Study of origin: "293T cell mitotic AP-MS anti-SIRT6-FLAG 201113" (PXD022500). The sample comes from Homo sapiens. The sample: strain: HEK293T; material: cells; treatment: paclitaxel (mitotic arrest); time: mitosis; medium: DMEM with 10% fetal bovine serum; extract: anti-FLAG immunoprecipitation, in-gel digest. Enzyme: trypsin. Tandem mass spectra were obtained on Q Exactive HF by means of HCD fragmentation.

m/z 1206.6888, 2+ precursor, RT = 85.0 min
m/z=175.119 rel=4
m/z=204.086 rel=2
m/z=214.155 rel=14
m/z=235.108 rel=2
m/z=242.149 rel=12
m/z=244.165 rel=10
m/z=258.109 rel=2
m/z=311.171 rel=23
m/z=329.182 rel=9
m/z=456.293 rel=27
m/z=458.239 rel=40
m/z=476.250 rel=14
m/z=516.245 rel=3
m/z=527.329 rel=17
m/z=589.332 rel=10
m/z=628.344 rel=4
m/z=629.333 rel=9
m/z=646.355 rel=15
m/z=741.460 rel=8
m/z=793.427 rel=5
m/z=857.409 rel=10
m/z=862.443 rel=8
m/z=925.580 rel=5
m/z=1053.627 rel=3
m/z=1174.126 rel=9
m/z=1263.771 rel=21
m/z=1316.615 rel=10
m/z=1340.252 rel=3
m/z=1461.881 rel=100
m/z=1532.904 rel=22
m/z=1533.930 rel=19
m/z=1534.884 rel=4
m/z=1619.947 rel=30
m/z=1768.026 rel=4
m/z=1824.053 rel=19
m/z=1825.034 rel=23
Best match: (+57.02)-ALSFLGFSAPTPIQALTLAPAIR
Confidence in the match: moderate
Alternatives: none
Observed mass: 2411.363 Da
Fragment matches: 175.119 (y1 +R) | 456.293 (y4 +PAI) | 527.329 (y5 +A) | 741.460 (y7 +TL) | 925.580 (y9 +AL) | 1053.627 (y10 +Q) | 1263.771 (y12 +PI) | 1461.881 (y14 +PT) | 1532.904 (y15 +A) | 1619.947 (y16 +S) | 1824.053 (y18 +GF) | 242.149 (b2 +(+57.02)-AL) | 329.182 (b3 +S) | 476.250 (b4 +F) | 589.332 (b5 +L) | 646.355 (b6 +G) | 793.427 (b7 +F) | 311.171 (b3-H2O) | 458.239 (b4-H2O) | 628.344 (b6-H2O) | 862.443 (b8-H2O) | 214.155 (a2) | 235.108 (int(SF))